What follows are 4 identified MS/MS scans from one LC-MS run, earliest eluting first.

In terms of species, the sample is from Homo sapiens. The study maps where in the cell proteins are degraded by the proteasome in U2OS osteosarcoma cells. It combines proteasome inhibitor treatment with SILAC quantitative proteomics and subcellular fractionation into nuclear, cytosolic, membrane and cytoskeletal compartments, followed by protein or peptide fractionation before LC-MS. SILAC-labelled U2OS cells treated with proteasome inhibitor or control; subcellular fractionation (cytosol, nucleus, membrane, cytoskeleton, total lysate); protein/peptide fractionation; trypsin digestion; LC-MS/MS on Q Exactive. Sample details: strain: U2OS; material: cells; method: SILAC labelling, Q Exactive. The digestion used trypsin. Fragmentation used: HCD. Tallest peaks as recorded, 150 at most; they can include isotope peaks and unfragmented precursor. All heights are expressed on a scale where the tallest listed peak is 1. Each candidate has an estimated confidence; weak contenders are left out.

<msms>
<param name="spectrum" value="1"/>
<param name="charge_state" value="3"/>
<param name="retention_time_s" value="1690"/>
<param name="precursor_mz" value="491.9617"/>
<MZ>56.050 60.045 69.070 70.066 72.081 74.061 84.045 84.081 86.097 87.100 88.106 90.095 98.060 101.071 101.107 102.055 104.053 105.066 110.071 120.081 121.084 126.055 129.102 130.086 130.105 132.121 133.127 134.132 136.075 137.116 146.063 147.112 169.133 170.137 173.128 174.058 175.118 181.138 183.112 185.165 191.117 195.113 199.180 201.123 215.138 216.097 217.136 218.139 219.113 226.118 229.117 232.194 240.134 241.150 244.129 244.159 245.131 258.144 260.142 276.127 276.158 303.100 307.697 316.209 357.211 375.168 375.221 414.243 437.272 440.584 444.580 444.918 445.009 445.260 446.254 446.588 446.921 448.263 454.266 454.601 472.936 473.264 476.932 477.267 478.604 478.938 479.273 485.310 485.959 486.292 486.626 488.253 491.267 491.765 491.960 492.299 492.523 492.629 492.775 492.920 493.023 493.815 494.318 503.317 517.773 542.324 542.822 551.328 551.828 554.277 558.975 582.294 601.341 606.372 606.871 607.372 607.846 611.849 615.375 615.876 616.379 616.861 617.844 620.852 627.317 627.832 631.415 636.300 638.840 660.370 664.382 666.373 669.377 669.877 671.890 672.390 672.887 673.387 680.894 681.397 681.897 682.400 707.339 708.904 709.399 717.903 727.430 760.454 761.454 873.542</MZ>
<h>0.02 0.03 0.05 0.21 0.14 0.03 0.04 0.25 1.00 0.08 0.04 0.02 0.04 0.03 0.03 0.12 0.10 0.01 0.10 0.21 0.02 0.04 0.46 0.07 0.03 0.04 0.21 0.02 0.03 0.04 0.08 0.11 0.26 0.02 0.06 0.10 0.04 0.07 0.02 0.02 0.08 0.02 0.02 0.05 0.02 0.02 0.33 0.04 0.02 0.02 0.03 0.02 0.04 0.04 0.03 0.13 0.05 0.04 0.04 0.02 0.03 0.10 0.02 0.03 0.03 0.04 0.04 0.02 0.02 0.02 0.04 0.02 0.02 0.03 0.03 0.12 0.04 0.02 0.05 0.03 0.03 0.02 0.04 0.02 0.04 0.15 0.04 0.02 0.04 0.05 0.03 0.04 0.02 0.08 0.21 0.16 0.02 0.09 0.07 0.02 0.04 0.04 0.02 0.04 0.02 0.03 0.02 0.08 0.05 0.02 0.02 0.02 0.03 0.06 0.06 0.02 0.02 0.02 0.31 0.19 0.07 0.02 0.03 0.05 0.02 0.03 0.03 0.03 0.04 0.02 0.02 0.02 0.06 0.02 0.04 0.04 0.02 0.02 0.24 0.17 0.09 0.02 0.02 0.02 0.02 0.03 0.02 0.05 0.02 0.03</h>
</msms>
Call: IMKDILEKKVEK, almost certain
Peak assignments: 72.081 [Imm-V] | 74.061 [y1²⁺] | 84.045 [Imm-E-H2O] | 84.081 [Imm-K-NH3] | 86.097 [Imm-L/I] | 87.100 [Imm-L/I iso1] | 101.107 [Imm-K] | 102.055 [Imm-E] | 104.053 [Imm-M] | 129.102 [y1-H2O] | 130.086 [y1-NH3] | 130.105 [y1-H2O iso1] | 147.112 [y1] | 201.123 [internal DI-CO] | 217.136 [a2] | 218.139 [a2 iso1] | 229.117 [internal DI] | 244.129 [internal KD] | 245.131 [b2] | 258.144 [y2-H2O] | 260.142 [internal MK] | 276.158 [y2] | 307.697 [y5-NH3²⁺] | 316.209 [y5²⁺] | 357.211 [y3-H2O] | 375.168 [internal MKD] | 375.221 [y3] | 437.272 [y7²⁺] | 454.266 [y11³⁺] | 454.601 [y11³⁺ iso1] | 485.310 [y4-H2O] | 485.959 [precursor-H2O³⁺] | 486.292 [precursor-H2O³⁺ iso1] | 486.626 [precursor-H2O³⁺ iso2] | 488.253 [b4] | 491.960 [precursor³⁺] | 492.299 [precursor³⁺ iso1] | 492.629 [precursor³⁺ iso2] | 493.815 [y8²⁺] | 494.318 [y8²⁺ iso1] | 503.317 [y4] | 542.324 [y9-H2O²⁺] | 542.822 [y9-H2O²⁺ iso1] | 551.328 [y9²⁺] | 551.828 [y9²⁺ iso1] | 601.341 [b5] | 606.372 [y10-H2O²⁺] | 606.871 [y10-H2O²⁺ iso1] | 607.372 [y10-H2O²⁺ iso2] | 615.375 [y10²⁺] | 615.876 [y10²⁺ iso1] | 616.379 [y10²⁺ iso2] | 631.415 [y5] | 664.382 [b11²⁺] | 671.890 [y11-H2O²⁺] | 672.390 [y11-H2O²⁺ iso1] | 672.887 [y11-H2O²⁺ iso2] | 673.387 [y11-H2O²⁺ iso3] | 680.894 [y11²⁺] | 681.397 [y11²⁺ iso1] | 681.897 [y11²⁺ iso2] | 682.400 [y11²⁺ iso3] | 760.454 [y6] | 761.454 [y6 iso1] | 873.542 [y7]

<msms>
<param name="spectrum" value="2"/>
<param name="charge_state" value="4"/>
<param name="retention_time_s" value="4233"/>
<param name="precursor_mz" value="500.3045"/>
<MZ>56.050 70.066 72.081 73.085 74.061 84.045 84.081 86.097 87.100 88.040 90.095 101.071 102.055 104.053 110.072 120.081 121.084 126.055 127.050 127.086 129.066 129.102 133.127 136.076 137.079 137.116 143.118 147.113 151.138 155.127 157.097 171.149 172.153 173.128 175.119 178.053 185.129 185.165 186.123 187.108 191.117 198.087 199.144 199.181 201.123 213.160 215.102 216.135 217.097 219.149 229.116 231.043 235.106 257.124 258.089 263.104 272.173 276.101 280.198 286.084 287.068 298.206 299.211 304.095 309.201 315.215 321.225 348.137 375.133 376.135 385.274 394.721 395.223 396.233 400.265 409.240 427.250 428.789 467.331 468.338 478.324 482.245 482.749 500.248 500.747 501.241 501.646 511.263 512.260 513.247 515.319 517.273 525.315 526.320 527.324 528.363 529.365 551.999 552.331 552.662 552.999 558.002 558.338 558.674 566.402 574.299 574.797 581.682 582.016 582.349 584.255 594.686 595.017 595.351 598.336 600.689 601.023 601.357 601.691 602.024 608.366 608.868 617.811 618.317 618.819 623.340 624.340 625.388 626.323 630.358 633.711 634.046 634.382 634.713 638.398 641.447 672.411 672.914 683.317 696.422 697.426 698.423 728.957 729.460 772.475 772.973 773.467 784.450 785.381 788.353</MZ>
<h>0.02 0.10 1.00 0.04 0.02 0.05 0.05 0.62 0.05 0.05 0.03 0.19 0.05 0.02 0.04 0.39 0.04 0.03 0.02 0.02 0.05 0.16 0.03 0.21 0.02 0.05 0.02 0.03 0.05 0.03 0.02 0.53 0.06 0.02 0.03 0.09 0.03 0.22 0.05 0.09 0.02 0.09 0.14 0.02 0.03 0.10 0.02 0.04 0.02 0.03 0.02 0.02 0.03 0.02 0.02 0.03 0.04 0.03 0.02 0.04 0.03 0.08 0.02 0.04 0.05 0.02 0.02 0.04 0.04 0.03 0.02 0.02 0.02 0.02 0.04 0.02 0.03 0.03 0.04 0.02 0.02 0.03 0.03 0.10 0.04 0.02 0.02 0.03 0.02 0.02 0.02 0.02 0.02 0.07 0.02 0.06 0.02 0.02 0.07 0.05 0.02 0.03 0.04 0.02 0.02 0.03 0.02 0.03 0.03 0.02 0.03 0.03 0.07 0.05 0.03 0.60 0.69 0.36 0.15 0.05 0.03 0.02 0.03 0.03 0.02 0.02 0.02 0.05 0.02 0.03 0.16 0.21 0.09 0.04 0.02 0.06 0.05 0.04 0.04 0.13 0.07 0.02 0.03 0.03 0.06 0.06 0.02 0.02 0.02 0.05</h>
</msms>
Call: VVGAQSLKEMVSKLKKPR, almost certain
Peak assignments: 70.066 [Imm-P] | 72.081 [Imm-V] | 73.085 [Imm-V iso1] | 84.045 [Imm-E-H2O] | 84.081 [Imm-K-NH3] | 86.097 [Imm-L/I] | 87.100 [Imm-L/I iso1] | 101.071 [Imm-Q] | 102.055 [Imm-E] | 104.053 [Imm-M] | 129.066 [internal GA] | 129.102 [internal VG-CO] | 157.097 [internal VG] | 171.149 [a2] | 172.153 [a2 iso1] | 173.128 [internal SL-CO] | 175.119 [y1] | 187.108 [internal VS] | 199.144 [b2] | 201.123 [internal SL] | 216.135 [internal SK] | 257.124 [internal GAQ] | 272.173 [y2] | 321.225 [y5²⁺] | 385.274 [y6²⁺] | 400.265 [y3] | 428.789 [y7²⁺] | 467.331 [internal LKKP] | 468.338 [internal LKKP iso1] | 478.324 [y8²⁺] | 515.319 [y13³⁺] | 528.363 [y4] | 529.365 [y4 iso1] | 558.002 [y14³⁺] | 558.338 [y14³⁺ iso1] | 558.674 [y14³⁺ iso2] | 581.682 [y15³⁺] | 582.016 [y15³⁺ iso1] | 582.349 [y15³⁺ iso2] | 600.689 [y16³⁺] | 601.023 [y16³⁺ iso1] | 601.357 [y16³⁺ iso2] | 601.691 [y16³⁺ iso3] | 608.366 [y10²⁺] | 608.868 [y10²⁺ iso1] | 633.711 [y17³⁺] | 634.046 [y17³⁺ iso1] | 634.382 [y17³⁺ iso2] | 634.713 [y17³⁺ iso3] | 641.447 [y5] | 672.411 [y11²⁺] | 672.914 [y11²⁺ iso1] | 728.957 [y12²⁺] | 729.460 [y12²⁺ iso1] | 772.475 [y13²⁺] | 772.973 [y13²⁺ iso1]

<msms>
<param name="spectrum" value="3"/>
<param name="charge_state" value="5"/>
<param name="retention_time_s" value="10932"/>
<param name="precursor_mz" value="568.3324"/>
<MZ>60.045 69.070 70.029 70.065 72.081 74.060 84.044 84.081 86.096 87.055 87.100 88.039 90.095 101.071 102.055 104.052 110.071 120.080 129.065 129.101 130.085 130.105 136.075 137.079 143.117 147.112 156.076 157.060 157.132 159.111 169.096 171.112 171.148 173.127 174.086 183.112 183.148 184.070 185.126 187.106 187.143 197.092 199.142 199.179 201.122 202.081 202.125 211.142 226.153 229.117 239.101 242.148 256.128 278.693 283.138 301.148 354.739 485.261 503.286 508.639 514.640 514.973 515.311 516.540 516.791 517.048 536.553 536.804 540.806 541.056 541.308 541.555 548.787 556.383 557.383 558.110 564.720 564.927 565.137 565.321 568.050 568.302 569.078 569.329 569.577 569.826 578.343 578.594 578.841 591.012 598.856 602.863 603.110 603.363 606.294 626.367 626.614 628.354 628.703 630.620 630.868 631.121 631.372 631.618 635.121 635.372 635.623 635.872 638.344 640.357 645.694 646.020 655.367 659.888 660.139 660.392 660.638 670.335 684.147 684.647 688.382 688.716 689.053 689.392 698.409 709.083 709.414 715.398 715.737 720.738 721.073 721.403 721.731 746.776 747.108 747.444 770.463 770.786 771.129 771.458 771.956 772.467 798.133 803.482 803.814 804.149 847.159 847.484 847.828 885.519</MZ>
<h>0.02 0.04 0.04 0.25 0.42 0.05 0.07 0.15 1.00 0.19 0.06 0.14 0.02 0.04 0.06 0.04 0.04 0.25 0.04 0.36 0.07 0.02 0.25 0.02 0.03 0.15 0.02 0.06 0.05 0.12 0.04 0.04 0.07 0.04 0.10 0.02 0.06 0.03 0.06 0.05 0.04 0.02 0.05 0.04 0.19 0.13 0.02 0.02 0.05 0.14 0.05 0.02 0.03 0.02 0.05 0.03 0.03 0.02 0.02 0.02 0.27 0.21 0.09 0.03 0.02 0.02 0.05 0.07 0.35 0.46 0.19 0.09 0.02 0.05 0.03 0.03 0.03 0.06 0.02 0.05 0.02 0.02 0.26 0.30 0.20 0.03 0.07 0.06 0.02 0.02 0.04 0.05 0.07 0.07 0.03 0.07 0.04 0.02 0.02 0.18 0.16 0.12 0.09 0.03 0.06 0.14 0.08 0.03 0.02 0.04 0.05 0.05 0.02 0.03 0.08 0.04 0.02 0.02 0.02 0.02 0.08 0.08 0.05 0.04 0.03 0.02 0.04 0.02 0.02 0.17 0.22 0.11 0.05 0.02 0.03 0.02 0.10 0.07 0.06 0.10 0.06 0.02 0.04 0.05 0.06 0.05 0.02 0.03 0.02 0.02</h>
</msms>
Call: NSVEVALNKLLDPIREKFNTPALKK, highly likely
Peak assignments: 60.045 [Imm-S] | 70.065 [Imm-P] | 72.081 [Imm-V] | 74.060 [y1²⁺] | 84.044 [Imm-E-H2O] | 84.081 [Imm-K-NH3] | 86.096 [Imm-L/I] | 87.055 [a1] | 87.100 [Imm-L/I iso1] | 88.039 [Imm-D] | 102.055 [Imm-E] | 120.080 [Imm-F] | 129.101 [y1-H2O] | 130.085 [y1-NH3] | 130.105 [y1-H2O iso1] | 147.112 [y1] | 174.086 [a2] | 184.070 [b2-H2O] | 202.081 [b2] | 278.693 [y5²⁺] | 283.138 [b3-H2O] | 301.148 [b3] | 514.640 [y13³⁺] | 514.973 [y13³⁺ iso1] | 515.311 [y13³⁺ iso2] | 556.383 [y5] | 557.383 [y5 iso1] | 564.720 [precursor-H2O⁵⁺] | 564.927 [precursor-NH3⁵⁺] | 640.357 [b12-NH3²⁺] | 688.382 [b13-H2O²⁺] | 709.083 [y18³⁺] | 709.414 [y18³⁺ iso1] | 746.776 [y19³⁺] | 747.108 [y19³⁺ iso1] | 747.444 [y19³⁺ iso2] | 770.463 [y20³⁺] | 803.482 [y21³⁺] | 803.814 [y21³⁺ iso1] | 804.149 [y21³⁺ iso2] | 885.519 [y15²⁺]

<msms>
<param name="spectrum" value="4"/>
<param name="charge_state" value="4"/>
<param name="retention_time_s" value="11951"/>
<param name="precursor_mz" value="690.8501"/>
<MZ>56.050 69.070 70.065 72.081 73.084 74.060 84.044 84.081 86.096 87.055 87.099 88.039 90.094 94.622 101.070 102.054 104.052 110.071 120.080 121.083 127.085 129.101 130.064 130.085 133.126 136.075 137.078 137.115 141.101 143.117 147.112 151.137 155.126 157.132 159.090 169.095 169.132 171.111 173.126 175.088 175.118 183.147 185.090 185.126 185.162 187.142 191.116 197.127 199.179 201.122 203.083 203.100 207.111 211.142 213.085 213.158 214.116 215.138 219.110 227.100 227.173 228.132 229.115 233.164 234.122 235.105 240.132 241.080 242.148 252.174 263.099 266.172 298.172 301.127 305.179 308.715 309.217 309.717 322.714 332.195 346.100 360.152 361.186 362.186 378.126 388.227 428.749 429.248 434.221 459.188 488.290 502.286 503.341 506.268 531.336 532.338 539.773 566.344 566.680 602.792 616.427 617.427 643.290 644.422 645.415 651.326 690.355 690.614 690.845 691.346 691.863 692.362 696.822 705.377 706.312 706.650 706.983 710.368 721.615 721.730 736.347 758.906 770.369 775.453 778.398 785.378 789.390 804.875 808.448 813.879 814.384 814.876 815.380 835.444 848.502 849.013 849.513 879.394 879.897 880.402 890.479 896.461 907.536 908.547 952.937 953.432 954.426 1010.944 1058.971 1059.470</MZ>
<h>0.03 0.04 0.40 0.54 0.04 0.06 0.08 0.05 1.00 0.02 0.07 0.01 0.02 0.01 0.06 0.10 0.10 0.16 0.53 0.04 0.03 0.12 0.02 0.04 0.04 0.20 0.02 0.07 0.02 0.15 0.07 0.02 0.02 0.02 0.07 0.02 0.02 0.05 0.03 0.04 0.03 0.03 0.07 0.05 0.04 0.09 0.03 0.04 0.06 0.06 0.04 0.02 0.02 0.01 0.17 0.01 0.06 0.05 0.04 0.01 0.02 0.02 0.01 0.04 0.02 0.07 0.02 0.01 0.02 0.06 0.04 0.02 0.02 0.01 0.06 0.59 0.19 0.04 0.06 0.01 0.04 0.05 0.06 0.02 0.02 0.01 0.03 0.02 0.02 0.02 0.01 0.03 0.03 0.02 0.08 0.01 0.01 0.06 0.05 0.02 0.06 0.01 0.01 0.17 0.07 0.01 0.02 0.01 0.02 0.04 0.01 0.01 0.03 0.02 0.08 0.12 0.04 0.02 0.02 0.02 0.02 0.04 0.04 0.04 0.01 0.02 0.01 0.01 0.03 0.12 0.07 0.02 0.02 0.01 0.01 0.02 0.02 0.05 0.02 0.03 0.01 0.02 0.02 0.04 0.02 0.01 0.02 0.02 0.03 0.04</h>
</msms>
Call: RKFVIPDFMSFTSHIDELYESAK, almost certain
Peak assignments: 70.065 [Imm-P] | 72.081 [Imm-V] | 73.084 [Imm-V iso1] | 74.060 [y1²⁺] | 84.044 [Imm-E-H2O] | 84.081 [Imm-K-NH3] | 86.096 [Imm-L/I] | 87.099 [Imm-L/I iso1] | 88.039 [Imm-D] | 102.054 [Imm-E] | 104.052 [Imm-M] | 110.071 [Imm-H] | 120.080 [Imm-F] | 121.083 [Imm-F iso1] | 129.101 [y1-H2O] | 130.085 [y1-NH3] | 136.075 [Imm-Y] | 137.078 [Imm-Y iso1] | 147.112 [y1] | 183.147 [internal IP-CO] | 185.090 [internal PD-CO] | 185.162 [internal VI-CO] | 201.122 [y2-NH3] | 207.111 [internal SF-CO] | 211.142 [internal IP] | 213.085 [internal PD] | 213.158 [internal VI] | 229.115 [internal ID] | 235.105 [internal SF] | 263.099 [internal DF] | 266.172 [b4²⁺] | 305.179 [y3] | 322.714 [b5²⁺] | 360.152 [internal PDF] | 428.749 [b7²⁺] | 429.248 [b7²⁺ iso1] | 434.221 [y4] | 502.286 [b8²⁺] | 503.341 [a4] | 531.336 [b4] | 532.338 [b4 iso1] | 602.792 [y10²⁺] | 616.427 [a5] | 617.427 [a5 iso1] | 644.422 [b5] | 690.845 [precursor⁴⁺] | 696.822 [y12²⁺] | 706.312 [y18³⁺] | 706.650 [y18³⁺ iso1] | 706.983 [y18³⁺ iso2] | 710.368 [y6] | 770.369 [y13²⁺] | 804.875 [y14-H2O²⁺] | 813.879 [y14²⁺] | 814.384 [y14²⁺ iso1] | 879.394 [y15²⁺] | 879.897 [y15²⁺ iso1] | 880.402 [y15²⁺ iso2] | 952.937 [y16²⁺] | 953.432 [y16²⁺ iso1] | 954.426 [y8] | 1058.971 [y18²⁺] | 1059.470 [y18²⁺ iso1]